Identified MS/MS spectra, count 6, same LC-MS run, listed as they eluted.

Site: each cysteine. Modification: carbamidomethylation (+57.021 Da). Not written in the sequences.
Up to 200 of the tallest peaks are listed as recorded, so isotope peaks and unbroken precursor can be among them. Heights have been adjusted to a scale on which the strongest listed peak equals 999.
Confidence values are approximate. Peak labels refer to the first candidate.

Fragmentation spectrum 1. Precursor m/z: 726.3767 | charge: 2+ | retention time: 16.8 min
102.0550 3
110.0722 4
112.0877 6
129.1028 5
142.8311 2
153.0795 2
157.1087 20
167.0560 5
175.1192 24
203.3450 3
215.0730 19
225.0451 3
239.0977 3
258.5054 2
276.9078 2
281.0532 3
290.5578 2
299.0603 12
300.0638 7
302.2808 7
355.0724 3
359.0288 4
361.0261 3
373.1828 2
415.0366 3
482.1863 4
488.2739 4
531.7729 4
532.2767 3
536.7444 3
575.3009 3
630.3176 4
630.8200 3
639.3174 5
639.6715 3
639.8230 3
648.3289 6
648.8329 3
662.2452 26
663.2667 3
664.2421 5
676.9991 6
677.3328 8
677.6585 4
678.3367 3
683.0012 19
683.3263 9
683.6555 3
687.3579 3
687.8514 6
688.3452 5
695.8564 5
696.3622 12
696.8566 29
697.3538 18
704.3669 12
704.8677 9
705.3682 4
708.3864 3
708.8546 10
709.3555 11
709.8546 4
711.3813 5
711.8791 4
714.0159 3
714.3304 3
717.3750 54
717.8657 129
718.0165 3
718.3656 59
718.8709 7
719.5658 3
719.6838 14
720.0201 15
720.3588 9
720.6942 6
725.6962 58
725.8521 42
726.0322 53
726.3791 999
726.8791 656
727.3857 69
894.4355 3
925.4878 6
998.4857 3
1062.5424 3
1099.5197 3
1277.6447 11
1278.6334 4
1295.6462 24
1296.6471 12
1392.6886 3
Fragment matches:
175.12: y1+
998.49: y9+
1099.52: y10+
1295.65: y12+
648.33: y12++
925.49: b9+
1062.54: b10+
531.77: b10++
575.30: b11++
1277.64: b12+
639.32: b12++
157.11: y1-H2O+
373.18: y3-NH3+
630.32: b12-H2O++
717.38: precursor-H2O++
717.87: precursor-NH3++
726.38: precursor++
110.07: imm. H
112.09: imm. R-NH3
532.28: b10++ isotope
630.82: b12-H2O++ isotope
639.82: b12++ isotope
648.83: y12++ isotope
718.37: precursor-NH3++ isotope
718.87: precursor-NH3++ 2nd isotope
726.88: precursor++ isotope
727.39: precursor++ 2nd isotope
1296.65: y12+ isotope
Candidate: RPVTGNNVSHSQR
Assignment confidence: 99%
Calculated monoisotopic mass: 1450.7389 Da; Precursor error: -0.1 ppm; Bonds covered: 7 of 12; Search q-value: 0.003

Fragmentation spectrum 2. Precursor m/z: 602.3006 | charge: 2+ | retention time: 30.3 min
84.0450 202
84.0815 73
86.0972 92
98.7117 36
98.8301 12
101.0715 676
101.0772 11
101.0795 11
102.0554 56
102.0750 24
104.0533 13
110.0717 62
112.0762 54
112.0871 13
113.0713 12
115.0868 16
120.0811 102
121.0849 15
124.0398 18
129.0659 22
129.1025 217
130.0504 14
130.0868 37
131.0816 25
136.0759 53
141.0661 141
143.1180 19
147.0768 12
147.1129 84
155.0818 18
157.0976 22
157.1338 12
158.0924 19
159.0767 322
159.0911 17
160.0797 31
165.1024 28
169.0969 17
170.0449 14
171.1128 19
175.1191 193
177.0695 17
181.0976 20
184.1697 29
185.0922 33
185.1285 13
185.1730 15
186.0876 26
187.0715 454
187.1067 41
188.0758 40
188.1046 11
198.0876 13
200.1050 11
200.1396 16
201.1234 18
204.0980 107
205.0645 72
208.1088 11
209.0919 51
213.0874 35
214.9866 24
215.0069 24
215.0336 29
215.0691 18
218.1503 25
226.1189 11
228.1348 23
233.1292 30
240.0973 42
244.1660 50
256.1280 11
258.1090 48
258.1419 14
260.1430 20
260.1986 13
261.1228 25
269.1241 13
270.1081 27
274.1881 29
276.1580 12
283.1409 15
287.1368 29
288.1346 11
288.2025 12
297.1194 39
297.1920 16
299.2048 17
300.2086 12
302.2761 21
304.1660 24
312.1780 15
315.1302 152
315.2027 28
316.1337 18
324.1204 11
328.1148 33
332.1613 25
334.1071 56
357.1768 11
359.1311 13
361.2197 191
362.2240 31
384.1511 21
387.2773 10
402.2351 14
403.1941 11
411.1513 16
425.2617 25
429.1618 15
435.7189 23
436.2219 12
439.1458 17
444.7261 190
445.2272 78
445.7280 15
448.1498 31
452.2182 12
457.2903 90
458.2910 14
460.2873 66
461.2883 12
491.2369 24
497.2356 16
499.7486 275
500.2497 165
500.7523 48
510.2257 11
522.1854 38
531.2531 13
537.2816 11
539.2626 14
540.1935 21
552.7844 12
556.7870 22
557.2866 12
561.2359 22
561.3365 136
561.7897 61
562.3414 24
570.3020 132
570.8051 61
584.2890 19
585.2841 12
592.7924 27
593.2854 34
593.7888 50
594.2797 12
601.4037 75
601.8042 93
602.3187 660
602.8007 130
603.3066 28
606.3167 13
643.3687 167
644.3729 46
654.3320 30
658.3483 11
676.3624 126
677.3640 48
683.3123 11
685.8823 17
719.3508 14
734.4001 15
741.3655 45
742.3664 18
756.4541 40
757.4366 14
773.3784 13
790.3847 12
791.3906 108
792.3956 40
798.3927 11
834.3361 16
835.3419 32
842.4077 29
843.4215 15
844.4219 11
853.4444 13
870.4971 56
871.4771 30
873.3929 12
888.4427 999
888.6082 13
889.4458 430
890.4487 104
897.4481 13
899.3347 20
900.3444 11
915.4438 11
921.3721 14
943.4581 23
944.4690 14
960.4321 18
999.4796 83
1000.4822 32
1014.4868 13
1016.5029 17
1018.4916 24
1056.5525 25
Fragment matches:
147.11: y1+
244.17: y2+
457.29: y4+
643.37: y5+
756.45: y6+
870.50: y7+
1056.55: y9+
205.06: b2+
334.11: b3+
448.15: b4+
561.24: b5+
960.43: b8+
129.10: y1-H2O+
130.09: y1-NH3+
141.07: b2-CH4SO+
270.11: b3-CH4SO+
384.15: b4-CH4SO+
497.24: b5-CH4SO+
683.31: b6-CH4SO+
177.07: a2+
570.30: precursor-CH4SO++
593.79: precursor-NH3++
84.05: imm. E-H2O
84.08: imm. K-NH3
86.10: imm. L/I
102.06: imm. E
104.05: imm. M
112.09: imm. R-NH3
159.09: imm. W
458.29: y4+ isotope
570.81: precursor-CH4SO++ isotope
644.37: y5+ isotope
Candidate: M(+15.99)GENIWGRPK
Assignment confidence: 90%
Calculated monoisotopic mass: 1202.5866 Da; Precursor error: +0.0 ppm; Bonds covered: 8 of 9; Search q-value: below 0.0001

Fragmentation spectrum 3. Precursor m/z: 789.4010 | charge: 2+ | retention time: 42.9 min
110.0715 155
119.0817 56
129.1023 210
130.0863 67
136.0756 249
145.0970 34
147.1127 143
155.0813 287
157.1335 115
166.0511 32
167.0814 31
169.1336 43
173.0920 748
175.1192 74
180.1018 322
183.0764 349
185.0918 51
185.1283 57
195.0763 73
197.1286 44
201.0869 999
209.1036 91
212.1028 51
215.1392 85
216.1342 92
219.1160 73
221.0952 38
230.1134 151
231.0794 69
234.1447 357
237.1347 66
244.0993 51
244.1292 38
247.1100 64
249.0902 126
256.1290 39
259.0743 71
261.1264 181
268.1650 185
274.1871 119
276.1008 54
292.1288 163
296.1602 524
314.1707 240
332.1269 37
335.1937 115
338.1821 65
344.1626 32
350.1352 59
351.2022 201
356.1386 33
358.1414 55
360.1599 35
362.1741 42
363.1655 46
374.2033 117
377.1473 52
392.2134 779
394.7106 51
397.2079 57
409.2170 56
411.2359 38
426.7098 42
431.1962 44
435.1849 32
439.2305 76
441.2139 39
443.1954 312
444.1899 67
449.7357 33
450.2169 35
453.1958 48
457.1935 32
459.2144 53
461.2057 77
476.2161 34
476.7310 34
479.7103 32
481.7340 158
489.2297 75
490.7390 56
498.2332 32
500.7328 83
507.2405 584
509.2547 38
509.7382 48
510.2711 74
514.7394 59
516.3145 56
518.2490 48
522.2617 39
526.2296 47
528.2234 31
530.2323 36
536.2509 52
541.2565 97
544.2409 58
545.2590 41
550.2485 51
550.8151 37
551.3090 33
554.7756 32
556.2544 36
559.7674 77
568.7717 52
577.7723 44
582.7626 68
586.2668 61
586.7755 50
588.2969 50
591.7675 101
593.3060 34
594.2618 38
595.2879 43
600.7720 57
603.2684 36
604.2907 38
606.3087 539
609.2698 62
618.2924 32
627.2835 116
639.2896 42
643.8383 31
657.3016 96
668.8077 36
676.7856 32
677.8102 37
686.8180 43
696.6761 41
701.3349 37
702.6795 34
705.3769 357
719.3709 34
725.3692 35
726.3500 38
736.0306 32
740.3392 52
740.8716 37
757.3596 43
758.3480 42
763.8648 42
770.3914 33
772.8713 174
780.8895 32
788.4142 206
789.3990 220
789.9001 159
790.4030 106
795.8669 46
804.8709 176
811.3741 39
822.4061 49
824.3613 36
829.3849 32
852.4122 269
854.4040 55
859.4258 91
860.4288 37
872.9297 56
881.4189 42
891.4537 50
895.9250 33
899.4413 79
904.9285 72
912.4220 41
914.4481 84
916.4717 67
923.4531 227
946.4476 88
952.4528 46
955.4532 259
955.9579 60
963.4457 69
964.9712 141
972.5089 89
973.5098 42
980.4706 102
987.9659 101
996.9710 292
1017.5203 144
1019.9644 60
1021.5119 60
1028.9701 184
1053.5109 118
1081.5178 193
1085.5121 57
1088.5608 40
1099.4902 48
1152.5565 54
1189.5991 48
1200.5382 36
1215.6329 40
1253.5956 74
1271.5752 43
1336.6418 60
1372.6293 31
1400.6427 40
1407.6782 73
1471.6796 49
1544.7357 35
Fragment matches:
175.12: y1+
274.19: y2+
516.31: y4+
859.43: y7+
972.51: y8+
1215.63: y10+
643.84: y11++
725.37: y12++
292.13: b3+
363.17: b4+
719.37: b7+
780.89: precursor-NH3++
789.40: precursor++
136.08: imm. Y
789.90: precursor++ isotope
790.40: precursor++ 2nd isotope
860.43: y7+ isotope
973.51: y8+ isotope
Candidate: GAYADKLNNDLEVR
Assignment confidence: 90%
Calculated monoisotopic mass: 1576.7845 Da; Precursor error: +1.8 ppm; Bonds covered: 8 of 13; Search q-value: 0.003

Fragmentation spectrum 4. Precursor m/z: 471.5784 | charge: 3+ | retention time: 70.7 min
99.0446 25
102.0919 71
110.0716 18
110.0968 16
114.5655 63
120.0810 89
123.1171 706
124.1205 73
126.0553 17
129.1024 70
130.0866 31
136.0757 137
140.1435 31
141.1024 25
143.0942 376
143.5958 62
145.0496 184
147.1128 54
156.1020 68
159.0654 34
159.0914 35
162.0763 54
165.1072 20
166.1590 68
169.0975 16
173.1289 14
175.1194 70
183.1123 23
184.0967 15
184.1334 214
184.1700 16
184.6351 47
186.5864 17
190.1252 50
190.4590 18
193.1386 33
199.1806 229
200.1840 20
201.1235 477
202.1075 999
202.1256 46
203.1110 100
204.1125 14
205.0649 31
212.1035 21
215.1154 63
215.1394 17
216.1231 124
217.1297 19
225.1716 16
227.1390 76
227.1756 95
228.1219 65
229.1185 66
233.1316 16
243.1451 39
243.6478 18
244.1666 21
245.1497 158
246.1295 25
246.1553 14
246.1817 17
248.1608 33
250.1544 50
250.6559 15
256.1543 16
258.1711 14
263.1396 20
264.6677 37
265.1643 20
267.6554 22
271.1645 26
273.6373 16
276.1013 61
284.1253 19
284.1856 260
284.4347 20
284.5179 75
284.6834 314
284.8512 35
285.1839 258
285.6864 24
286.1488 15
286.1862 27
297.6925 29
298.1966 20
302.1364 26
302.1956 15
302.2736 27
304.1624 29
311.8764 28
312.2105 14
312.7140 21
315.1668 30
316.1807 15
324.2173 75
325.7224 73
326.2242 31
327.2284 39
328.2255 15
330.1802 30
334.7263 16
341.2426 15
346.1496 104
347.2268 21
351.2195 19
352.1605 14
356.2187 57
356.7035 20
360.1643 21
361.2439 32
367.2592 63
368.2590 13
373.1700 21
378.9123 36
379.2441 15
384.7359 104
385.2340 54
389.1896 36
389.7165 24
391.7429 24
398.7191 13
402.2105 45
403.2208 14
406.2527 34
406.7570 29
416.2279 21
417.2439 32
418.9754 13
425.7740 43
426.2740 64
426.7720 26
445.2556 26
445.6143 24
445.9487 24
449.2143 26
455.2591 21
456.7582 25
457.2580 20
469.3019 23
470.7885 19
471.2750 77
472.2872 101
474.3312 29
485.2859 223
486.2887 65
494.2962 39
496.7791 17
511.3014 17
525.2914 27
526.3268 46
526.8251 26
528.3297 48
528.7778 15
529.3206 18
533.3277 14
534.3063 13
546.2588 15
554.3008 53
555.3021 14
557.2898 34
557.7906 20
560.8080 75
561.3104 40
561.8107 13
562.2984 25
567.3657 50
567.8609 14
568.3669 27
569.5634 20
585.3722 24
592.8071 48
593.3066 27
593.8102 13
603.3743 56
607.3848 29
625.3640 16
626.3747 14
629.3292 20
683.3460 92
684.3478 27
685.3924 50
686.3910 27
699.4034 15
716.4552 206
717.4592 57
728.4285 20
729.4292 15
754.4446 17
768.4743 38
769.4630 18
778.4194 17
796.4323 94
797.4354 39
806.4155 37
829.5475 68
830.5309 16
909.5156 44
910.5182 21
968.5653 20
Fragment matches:
175.12: y1+
304.16: y2+
417.24: y3+
554.30: y4+
683.35: y5+
796.43: y6+
398.72: y6++
909.52: y7+
455.26: y7++
286.15: y2-H2O+
778.42: y6-H2O+
389.72: y6-H2O++
110.07: imm. H
555.30: y4+ isotope
684.35: y5+ isotope
797.44: y6+ isotope
910.52: y7+ isotope
Candidate: M(+15.99)STPAIIEHIER
Assignment confidence: 90%
Calculated monoisotopic mass: 1411.7130 Da; Precursor error: +0.3 ppm; Bonds covered: 7 of 11; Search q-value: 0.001

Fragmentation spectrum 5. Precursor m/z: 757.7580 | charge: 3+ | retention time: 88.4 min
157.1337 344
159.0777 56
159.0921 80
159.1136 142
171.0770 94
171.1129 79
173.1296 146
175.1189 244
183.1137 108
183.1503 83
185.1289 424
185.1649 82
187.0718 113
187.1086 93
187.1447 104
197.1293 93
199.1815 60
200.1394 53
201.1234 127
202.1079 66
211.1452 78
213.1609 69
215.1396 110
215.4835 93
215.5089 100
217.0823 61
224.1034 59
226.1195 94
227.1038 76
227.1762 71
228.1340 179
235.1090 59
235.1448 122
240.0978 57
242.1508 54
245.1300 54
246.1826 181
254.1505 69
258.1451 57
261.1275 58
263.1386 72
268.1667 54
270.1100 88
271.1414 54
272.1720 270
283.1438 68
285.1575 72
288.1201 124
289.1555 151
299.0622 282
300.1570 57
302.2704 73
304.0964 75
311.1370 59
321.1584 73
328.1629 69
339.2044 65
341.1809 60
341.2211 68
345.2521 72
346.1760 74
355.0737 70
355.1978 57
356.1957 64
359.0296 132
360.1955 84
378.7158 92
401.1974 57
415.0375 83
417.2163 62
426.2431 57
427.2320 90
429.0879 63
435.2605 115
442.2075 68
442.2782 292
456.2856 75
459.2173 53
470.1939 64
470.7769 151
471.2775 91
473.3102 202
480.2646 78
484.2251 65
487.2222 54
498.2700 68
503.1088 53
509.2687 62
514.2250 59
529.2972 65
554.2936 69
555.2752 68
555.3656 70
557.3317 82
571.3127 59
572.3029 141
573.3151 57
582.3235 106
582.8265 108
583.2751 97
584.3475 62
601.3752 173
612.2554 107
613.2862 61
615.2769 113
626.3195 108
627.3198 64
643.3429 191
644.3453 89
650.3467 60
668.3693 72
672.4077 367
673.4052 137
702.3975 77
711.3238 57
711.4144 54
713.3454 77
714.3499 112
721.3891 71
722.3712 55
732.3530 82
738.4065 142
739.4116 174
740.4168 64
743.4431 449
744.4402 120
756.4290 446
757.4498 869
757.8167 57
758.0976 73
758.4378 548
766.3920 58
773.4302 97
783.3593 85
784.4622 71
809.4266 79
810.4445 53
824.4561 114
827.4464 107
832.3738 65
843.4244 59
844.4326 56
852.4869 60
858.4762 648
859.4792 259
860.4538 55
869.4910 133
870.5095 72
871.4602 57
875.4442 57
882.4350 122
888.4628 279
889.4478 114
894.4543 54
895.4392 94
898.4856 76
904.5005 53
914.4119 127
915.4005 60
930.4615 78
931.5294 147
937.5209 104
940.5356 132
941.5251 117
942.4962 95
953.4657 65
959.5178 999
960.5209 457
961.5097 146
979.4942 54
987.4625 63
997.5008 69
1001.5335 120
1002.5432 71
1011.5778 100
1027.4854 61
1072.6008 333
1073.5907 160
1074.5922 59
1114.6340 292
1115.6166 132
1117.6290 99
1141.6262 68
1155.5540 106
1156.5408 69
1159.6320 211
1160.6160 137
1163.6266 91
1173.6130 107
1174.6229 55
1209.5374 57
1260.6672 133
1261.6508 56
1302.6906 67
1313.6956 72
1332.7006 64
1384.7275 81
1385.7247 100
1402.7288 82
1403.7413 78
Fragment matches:
246.18: y2+
345.25: y3+
173.13: y3++
473.31: y4+
601.38: y5+
672.41: y6+
743.44: y7+
858.48: y8+
959.52: y9+
480.26: y9++
1072.60: y10+
1159.63: y11+
1260.67: y12+
185.13: b2+
529.30: b6+
643.34: b7+
940.54: b10+
1011.58: b11+
456.29: y4-NH3+
584.35: y5-NH3+
941.53: y9-H2O+
942.50: y9-NH3+
1141.63: y11-H2O+
571.31: y11-H2O++
1313.70: y13-H2O+
1384.73: y14-H2O+
1385.72: y14-NH3+
254.15: b3-H2O+
341.18: b4-H2O+
626.32: b7-NH3+
738.41: b8-H2O+
739.41: b8-NH3+
852.49: b9-NH3+
157.13: a2+
159.08: internal-AS
171.11: internal-GL
183.11: internal-SL-H2O
187.07: internal-DA
187.14: internal-LT-CO
197.13: internal-LT-H2O
199.18: internal-II-CO
200.14: internal-LN-CO
201.12: internal-SL
215.14: internal-LT
217.08: internal-TD
227.18: internal-II
228.13: internal-LN
258.15: internal-SGL
270.11: internal-TDA-H2O
271.14: internal-AAQ
285.16: internal-GLN
288.12: internal-TDA
328.16: internal-AQQ
341.22: internal-LNI
356.20: internal-QQV
427.23: internal-AQQV
627.32: b7-NH3+ isotope
644.35: b7+ isotope
673.41: y6+ isotope
740.42: b8-NH3+ isotope
744.44: y7+ isotope
859.48: y8+ isotope
960.52: y9+ isotope
Candidate: LASSGLNIIAATSLTDAAQQVVK
Assignment confidence: 99%
Calculated monoisotopic mass: 2270.2482 Da; Precursor error: +1.8 ppm; Bonds covered: 15 of 22; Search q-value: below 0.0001

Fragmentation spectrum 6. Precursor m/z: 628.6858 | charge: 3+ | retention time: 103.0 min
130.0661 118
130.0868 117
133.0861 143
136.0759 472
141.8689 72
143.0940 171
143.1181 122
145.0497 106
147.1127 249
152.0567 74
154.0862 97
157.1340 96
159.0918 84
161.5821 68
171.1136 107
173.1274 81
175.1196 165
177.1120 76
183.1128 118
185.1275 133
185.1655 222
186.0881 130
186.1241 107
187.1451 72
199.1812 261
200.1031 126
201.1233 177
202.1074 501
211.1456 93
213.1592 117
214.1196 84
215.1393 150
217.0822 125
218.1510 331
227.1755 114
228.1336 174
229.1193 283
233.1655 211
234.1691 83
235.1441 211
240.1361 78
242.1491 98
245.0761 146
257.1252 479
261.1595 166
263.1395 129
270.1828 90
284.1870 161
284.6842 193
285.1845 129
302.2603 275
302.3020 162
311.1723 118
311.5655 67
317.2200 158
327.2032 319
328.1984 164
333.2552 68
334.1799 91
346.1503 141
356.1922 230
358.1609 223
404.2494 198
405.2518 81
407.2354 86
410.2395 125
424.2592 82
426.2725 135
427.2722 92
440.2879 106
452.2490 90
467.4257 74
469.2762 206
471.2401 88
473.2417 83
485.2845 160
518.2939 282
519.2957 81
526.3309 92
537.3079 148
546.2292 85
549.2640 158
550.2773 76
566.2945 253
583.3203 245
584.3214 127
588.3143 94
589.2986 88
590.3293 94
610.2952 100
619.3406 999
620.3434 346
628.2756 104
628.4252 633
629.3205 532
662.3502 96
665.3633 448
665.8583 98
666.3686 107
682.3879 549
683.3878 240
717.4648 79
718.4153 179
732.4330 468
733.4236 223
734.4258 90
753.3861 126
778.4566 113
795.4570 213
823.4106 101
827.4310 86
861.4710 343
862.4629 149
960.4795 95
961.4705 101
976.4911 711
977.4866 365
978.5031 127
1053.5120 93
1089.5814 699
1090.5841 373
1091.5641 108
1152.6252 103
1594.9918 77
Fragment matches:
147.11: y1+
218.15: y2+
317.22: y3+
404.25: y4+
518.29: y5+
619.34: y6+
732.43: y7+
861.47: y8+
976.49: y9+
1089.58: y10+
257.13: b3+
356.19: b4+
469.28: b5+
583.32: b6+
682.39: b7+
1152.63: b11+
130.09: y1-NH3+
201.12: y2-NH3+
452.25: b5-NH3+
566.29: b6-NH3+
665.36: b7-NH3+
328.20: a4+
143.12: internal-VA-CO
171.11: internal-VA
185.17: internal-VL-CO
186.09: internal-GQ
186.12: internal-NV-CO
187.15: internal-IT-CO
199.18: internal-IL-CO
213.16: internal-VL
214.12: internal-NV
215.14: internal-IT
217.08: internal-DE-CO
227.18: internal-IL
228.13: internal-QV
229.12: internal-LD
245.08: internal-DE
327.20: internal-VLN
358.16: internal-LDE
426.27: internal-VLNV
440.29: internal-LNVI
405.25: y4+ isotope
519.30: y5+ isotope
584.32: b6+ isotope
620.34: y6+ isotope
666.37: b7-NH3+ isotope
683.39: b7+ isotope
977.49: y9+ isotope
1090.58: y10+ isotope
Candidate: AGQVLNVILDEITNSVAK
Assignment confidence: 99%
Calculated monoisotopic mass: 1883.0364 Da; Precursor error: -0.4 ppm; Bonds covered: 15 of 17; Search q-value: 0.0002

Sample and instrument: The protease here was trypsin. The measurements used Q Exactive HF-X as the mass spectrometer and HCD for fragmentation.